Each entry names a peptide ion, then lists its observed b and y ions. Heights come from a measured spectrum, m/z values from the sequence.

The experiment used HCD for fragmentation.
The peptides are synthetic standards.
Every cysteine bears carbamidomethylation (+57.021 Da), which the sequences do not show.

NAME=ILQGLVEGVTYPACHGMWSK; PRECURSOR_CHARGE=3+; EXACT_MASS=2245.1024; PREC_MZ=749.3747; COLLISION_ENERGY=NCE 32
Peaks
[147.113 12] [y1+]
[227.175 27] [b2+]
[234.145 13] [y2+]
[355.234 7] [b3+]
[373.176 2] [y6++]
[412.255 13] [b4+]
[420.224 11] [y3+]
[453.191 2] [y7++]
[488.710 1] [y8++]
[525.340 3] [b5+]
[537.236 38] [y9++]
[551.265 5] [y4+]
[608.286 16] [y5+]
[618.768 12] [y10++]
[669.292 6] [y11++]
[718.826 2] [y12++]
[745.345 14] [y6+]
[747.337 13] [y13++]
[811.858 8] [y14++]
[861.392 5] [y15++]
[905.376 13] [y7+]
[946.445 5] [y17++]
[976.413 10] [y8+]
[1010.474 2] [y18++]
[1073.466 100] [y9+]
[1236.529 23] [y10+]
[1337.577 32] [y11+]
[1436.645 2] [y12+]
[1493.666 11] [y13+]
[1622.709 5] [y14+]

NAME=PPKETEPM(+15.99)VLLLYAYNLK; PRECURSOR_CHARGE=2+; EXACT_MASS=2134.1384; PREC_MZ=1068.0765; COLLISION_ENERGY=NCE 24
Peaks
[260.197 19] [y2+]
[323.208 17] [b3+]
[374.240 34] [y3+]
[537.303 30] [y4+]
[553.298 19] [b5+]
[608.340 29] [y5+]
[682.341 100] [b6+]
[682.878 20] [b12++]
[771.404 29] [y6+]
[938.482 45] [b16++]
[971.024 46] [y16++]
[995.024 45] [b17++]
[1019.550 51] [y17++]
[1251.665 15] [b11+]
[1364.749 24] [b12+]
[1453.812 67] [y12+]

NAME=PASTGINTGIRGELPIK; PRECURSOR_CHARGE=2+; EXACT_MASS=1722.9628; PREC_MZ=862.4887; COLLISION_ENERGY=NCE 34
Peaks
[147.113 56] [y1+]
[169.097 65] [b2+]
[256.129 44] [b3+]
[260.197 18] [y2+]
[357.177 7] [b4+]
[357.250 100] [y3+]
[414.198 22] [b5+]
[470.334 27] [y4+]
[527.282 7] [b6+]
[627.826 28] [b13++]
[656.398 5] [y6+]
[684.367 24] [b14++]
[732.894 23] [b15++]
[734.928 6] [y14++]
[778.444 27] [y15++]
[799.394 4] [b9+]
[812.499 6] [y7+]
[813.962 16] [y16++]
[982.604 21] [y9+]
[1068.580 6] [b11+]
[1083.652 29] [y10+]
[1197.695 53] [y11+]
[1254.644 59] [b13+]
[1310.779 11] [y12+]
[1367.728 77] [b14+]
[1468.848 14] [y14+]
[1555.880 16] [y15+]
[1626.917 7] [y16+]

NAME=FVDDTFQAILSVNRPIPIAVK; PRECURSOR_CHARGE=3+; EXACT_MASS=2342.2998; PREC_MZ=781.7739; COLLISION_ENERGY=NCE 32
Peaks
[147.113 29] [y1+]
[246.181 25] [y2+]
[247.144 63] [b2+]
[317.218 28] [y3+]
[362.171 21] [b3+]
[430.302 1] [y4+]
[477.198 13] [b4+]
[504.322 2] [y9++]
[527.355 45] [y5+]
[553.856 3] [y10++]
[578.246 12] [b5+]
[597.372 12] [y11++]
[653.914 22] [y12++]
[710.456 25] [y13++]
[725.314 2] [b6+]
[737.492 9] [y7+]
[745.974 46] [y14++]
[810.004 42] [y15++]
[883.538 43] [y16++]
[893.593 6] [y8+]
[924.410 2] [b8+]
[934.062 26] [y17++]
[991.575 21] [y18++]
[1007.636 12] [y9+]
[1037.494 2] [b9+]
[1049.089 100] [y19++]
[1098.623 8] [y20++]
[1099.104 13] [b20++]
[1106.704 10] [y10+]
[1193.736 35] [y11+]
[1306.821 35] [y12+]
[1419.905 18] [y13+]
[1490.942 17] [y14+]
[1619.000 4] [y15+]

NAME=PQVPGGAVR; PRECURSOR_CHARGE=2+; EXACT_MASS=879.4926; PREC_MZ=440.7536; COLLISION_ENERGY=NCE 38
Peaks
[175.119 22] [y1+]
[226.119 100] [b2+]
[278.664 7] [y6++]
[325.187 18] [b3+]
[459.267 7] [y5+]
[556.320 100] [y6+]
[655.389 27] [y7+]
[783.447 11] [y8+]

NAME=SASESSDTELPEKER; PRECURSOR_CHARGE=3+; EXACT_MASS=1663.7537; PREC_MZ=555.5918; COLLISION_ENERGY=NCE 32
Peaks
[159.076 58] [b2+]
[175.119 10] [y1+]
[246.108 9] [b3+]
[304.162 4] [y2+]
[329.680 23] [y5++]
[386.222 10] [y6++]
[432.257 8] [y3+]
[501.267 14] [y8++]
[558.780 14] [y9++]
[561.299 8] [y4+]
[602.296 24] [y10++]
[645.812 87] [y11++]
[658.352 100] [y5+]
[710.334 19] [y12++]
[753.850 90] [y13++]
[771.436 27] [y6+]
[789.368 5] [y14++]
[900.479 15] [y7+]
[1001.526 13] [y8+]
[1116.553 8] [y9+]
[1203.585 5] [y10+]
[1290.617 6] [y11+]

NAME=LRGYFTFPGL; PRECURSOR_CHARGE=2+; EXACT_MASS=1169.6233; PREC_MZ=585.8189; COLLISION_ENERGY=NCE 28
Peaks
[132.102 3] [y1+]
[189.123 2] [y2+]
[270.192 1] [b2+]
[286.176 100] [y3+]
[327.214 1] [b3+]
[369.700 1] [b6++]
[433.245 5] [y4+]
[443.235 1] [b7++]
[490.277 1] [b4+]
[491.761 1] [b8++]
[520.272 1] [b9++]
[529.277 1] [y9++]
[637.346 3] [b5+]
[738.393 11] [b6+]
[885.462 72] [b7+]
[1039.536 4] [b9+]
[1057.547 1] [y9+]

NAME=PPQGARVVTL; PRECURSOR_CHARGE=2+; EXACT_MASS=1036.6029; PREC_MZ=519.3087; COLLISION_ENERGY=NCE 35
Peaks
[132.102 8] [y1+]
[195.113 8] [b2+]
[233.150 21] [y2+]
[304.169 4] [b6++]
[323.171 3] [b3+]
[353.703 3] [b7++]
[380.193 1] [b4+]
[403.238 8] [b8++]
[422.256 3] [y8++]
[451.230 1] [b5+]
[453.761 8] [b9++]
[470.782 99] [y9++]
[587.388 2] [y5+]
[607.331 1] [b6+]
[658.425 4] [y6+]
[706.399 1] [b7+]
[715.446 73] [y7+]
[805.468 3] [b8+]
[843.505 67] [y8+]
[906.516 1] [b9+]
[940.557 100] [y9+]

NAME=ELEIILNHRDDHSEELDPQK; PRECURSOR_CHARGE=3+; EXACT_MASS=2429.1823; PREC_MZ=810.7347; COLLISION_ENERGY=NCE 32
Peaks
[147.113 12] [y1+]
[243.134 30] [b2+]
[244.129 7] [y4++]
[275.171 6] [y2+]
[372.177 34] [b3+]
[372.224 100] [y3+]
[485.261 13] [b4+]
[487.251 4] [y4+]
[600.335 4] [y5+]
[674.846 3] [b11++]
[729.378 6] [y6+]
[786.892 3] [b13++]
[803.366 6] [y13++]
[851.413 3] [b14++]
[860.388 7] [y14++]
[915.935 4] [b15++]
[916.930 13] [y15++]
[945.452 4] [y8+]
[972.477 3] [b16++]
[973.472 12] [y16++]
[1029.990 21] [b17++]
[1078.516 5] [b18++]
[1082.511 6] [y9+]
[1094.535 6] [y18++]

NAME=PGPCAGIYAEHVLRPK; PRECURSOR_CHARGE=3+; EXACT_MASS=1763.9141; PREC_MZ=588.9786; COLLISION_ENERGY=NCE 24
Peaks
[155.081 24] [b2+]
[244.166 14] [y2+]
[375.243 41] [y6++]
[400.267 10] [y3+]
[513.351 51] [y4+]
[577.258 65] [b11++]
[612.419 32] [y5+]
[626.793 42] [b12++]
[641.867 29] [y11++]
[653.308 26] [b7+]
[677.385 26] [y12++]
[757.401 23] [y13++]
[761.385 48] [b14++]
[805.927 53] [y14++]
[834.438 100] [y15++]
[887.408 10] [b9+]
[1016.451 13] [b10+]

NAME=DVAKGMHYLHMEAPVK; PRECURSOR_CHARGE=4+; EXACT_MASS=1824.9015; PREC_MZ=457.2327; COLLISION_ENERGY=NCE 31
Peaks
[147.113 100] [y1+]
[215.103 38] [b2+]
[246.181 12] [y2+]
[286.140 8] [b3+]
[343.234 38] [y3+]
[370.181 13] [b7++]
[384.859 6] [b10+++]
[406.210 29] [y7++]
[408.878 12] [y10+++]
[414.271 31] [y4+]
[451.713 9] [b8++]
[462.752 14] [y8++]
[471.256 7] [b5+]
[471.553 31] [b12+++]
[495.232 33] [b13+++]
[508.255 6] [b9++]
[514.264 40] [y13+++]
[537.943 100] [y14+++]
[543.314 21] [y5+]
[544.284 23] [y9++]
[576.785 33] [b10++]
[612.813 34] [y10++]
[642.305 12] [b11++]
[674.354 32] [y6+]
[706.844 76] [y12++]
[739.356 8] [b7+]
[742.345 47] [b13++]
[770.892 8] [y13++]
[811.413 19] [y7+]
[902.419 6] [b8+]
[924.497 7] [y8+]
[1015.503 8] [b9+]

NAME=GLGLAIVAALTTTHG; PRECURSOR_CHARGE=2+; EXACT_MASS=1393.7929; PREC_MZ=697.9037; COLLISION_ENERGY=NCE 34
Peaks
[171.113 48] [b2+]
[213.098 73] [y2+]
[228.134 100] [b3+]
[314.146 35] [y3+]
[341.218 28] [b4+]
[412.255 66] [b5+]
[415.194 35] [y4+]
[516.241 51] [y5+]
[525.340 16] [b6+]
[624.408 4] [b7+]
[629.325 30] [y6+]
[695.445 7] [b8+]
[700.362 41] [y7+]
[766.482 4] [b9+]
[771.400 73] [y8+]
[870.468 79] [y9+]
[983.552 52] [y10+]
[1054.589 46] [y11+]
[1167.673 2] [y12+]
[1224.695 5] [y13+]

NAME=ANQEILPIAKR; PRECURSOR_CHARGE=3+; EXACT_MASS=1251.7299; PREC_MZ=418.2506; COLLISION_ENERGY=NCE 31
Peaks
[175.119 10] [y1+]
[186.087 9] [b2+]
[187.629 1] [y3++]
[244.171 1] [y4++]
[292.698 54] [y5++]
[303.214 3] [y2+]
[314.146 3] [b3+]
[349.240 17] [y6++]
[374.251 24] [y3+]
[405.782 3] [y7++]
[443.188 4] [b4+]
[470.303 2] [y8++]
[487.335 14] [y4+]
[534.332 1] [y9++]
[556.273 2] [b5+]
[584.388 100] [y5+]
[669.357 1] [b6+]
[697.472 17] [y6+]
[810.556 10] [y7+]
[939.599 3] [y8+]

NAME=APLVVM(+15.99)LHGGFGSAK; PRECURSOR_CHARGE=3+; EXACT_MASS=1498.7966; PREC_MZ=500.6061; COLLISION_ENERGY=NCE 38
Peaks
[147.113 53] [y1+]
[169.097 64] [b2+]
[218.150 29] [y2+]
[282.181 24] [b3+]
[305.182 10] [y3+]
[362.203 17] [y4+]
[380.690 44] [y8++]
[381.250 3] [b4+]
[437.233 13] [y9++]
[509.272 9] [y5+]
[510.750 35] [y10++]
[560.284 43] [y11++]
[566.293 22] [y6+]
[609.819 26] [y12++]
[623.315 100] [y7+]
[666.361 13] [y13++]
[760.374 68] [y8+]
[873.458 29] [y9+]
[1020.493 11] [y10+]
[1119.562 7] [y11+]